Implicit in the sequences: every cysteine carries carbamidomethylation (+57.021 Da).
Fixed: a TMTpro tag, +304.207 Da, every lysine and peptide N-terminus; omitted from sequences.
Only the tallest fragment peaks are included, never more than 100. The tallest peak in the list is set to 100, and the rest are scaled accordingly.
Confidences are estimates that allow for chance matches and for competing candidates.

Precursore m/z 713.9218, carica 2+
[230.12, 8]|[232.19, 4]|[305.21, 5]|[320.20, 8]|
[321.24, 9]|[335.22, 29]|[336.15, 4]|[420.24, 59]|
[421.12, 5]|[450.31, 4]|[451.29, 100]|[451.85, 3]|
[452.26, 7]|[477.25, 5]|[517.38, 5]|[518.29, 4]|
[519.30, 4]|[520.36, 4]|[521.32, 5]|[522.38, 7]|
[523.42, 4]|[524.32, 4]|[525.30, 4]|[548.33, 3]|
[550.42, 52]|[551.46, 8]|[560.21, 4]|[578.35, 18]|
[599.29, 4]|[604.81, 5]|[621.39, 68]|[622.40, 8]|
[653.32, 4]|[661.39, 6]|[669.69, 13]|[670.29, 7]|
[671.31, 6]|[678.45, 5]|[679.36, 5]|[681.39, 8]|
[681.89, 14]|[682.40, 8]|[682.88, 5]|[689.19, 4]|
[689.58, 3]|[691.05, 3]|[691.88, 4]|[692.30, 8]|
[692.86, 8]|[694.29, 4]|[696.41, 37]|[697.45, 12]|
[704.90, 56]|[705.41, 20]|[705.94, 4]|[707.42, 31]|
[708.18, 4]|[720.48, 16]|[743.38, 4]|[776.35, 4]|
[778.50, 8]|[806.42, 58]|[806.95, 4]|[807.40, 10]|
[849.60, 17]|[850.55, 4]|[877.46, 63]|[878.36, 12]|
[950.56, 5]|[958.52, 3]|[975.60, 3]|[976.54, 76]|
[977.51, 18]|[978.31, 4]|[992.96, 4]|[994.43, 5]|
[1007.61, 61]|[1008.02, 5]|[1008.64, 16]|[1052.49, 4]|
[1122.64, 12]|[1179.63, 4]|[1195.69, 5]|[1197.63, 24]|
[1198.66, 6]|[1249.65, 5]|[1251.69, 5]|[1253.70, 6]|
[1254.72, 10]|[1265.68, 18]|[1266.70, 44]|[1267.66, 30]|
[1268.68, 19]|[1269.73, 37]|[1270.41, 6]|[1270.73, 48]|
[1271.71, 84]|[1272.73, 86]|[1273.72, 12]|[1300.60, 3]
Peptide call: DGTEVAVK, near certain
PTMs: only the fixed ones
Molecular formula: C50[13C]14H109N11[15N]4O20
Calculated mass: 1425.8324 Da
Precursor error: -2.4 ppm
Intensity explained: 47%
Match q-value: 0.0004
From protein: Atypical kinase COQ8B, mitochondrial (COQ8B, Q96D53)
Species: Homo sapiens
Measured neutral mass: 1425.829 Da
Residues the ladder does not order: none
Assignments:
- 451.29: y1
- 550.42: y2
- 621.39: y3
- 720.48: y4
- 849.60: y5
- 950.56: y6
- 1007.61: y7
- 420.24: b1
- 477.25: b2
- 578.35: b3
- 707.42: b4
- 806.42: b5
- 877.46: b6
- 976.54: b7
- 560.21: b3-18
- 958.52: b7-18
- 679.36: a4
- 704.90: p-18^2
- 421.12: b1 iso1
- 551.46: y2 iso1
- 622.40: y3 iso1
- 850.55: y5 iso1
- 878.36: b6 iso1
- 977.51: b7 iso1

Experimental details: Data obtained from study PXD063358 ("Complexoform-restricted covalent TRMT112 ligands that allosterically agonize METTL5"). Sample from Homo sapiens. Recorded for this sample: strain: Ramos; material: cells; extract: streptavidin enrichment of probe-labelled proteins (protein-directed ABPP); method: TMT multiplex, MS3, Orbitrap; multiplexed conditions: DMSO or competitors FWG-1A, FWG-1B, FWG-2A, FWG-2B (50 µM, 3 h) followed by alkyne probes FWG-3A, FWG-3B, FWG-4A, FWG-4B (10 µM, 1 h); fraction: 05. The peptides result from digestion with trypsin. Fragmentation technique: CID. Fragment masses are of low resolution, good to about 0.5 m/z.